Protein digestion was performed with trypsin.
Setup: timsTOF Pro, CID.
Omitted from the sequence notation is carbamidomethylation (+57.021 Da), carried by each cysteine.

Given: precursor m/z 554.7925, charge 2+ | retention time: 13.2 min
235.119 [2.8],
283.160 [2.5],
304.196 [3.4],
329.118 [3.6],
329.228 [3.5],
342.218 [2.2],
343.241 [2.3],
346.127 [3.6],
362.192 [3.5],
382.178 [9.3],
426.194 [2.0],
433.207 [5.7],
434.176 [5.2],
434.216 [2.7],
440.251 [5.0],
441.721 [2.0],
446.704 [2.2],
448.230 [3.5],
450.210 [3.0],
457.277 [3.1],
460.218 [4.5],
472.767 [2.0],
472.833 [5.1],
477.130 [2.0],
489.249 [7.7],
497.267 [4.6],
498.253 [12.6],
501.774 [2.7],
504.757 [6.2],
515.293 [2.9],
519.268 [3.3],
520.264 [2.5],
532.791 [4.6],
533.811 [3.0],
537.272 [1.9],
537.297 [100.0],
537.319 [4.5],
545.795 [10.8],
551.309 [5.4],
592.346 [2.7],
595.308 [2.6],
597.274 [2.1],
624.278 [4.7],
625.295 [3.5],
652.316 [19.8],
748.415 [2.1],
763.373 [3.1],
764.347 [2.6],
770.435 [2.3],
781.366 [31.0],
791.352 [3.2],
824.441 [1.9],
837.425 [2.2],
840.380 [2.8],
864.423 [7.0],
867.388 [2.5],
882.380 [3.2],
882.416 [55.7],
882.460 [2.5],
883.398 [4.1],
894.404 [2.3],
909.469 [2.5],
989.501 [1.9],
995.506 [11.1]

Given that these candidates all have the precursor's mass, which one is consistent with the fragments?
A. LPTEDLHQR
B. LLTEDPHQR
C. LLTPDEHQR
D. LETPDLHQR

Candidate B. Matched b and y ions: 2 for A, 6 for B, 4 for C and 2 for D.

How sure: almost certain, 99%
Assignments:
537.297  y4
882.416  y7
781.366  y6
652.316  y5
498.253  y8++
995.506  y8
545.795  precursor-H2O++
382.178  y6-H2O++
489.249  y8-H2O++
346.127  int TED
457.277  b4
235.119  int PH
764.347  y6-NH3
520.264  y4-NH3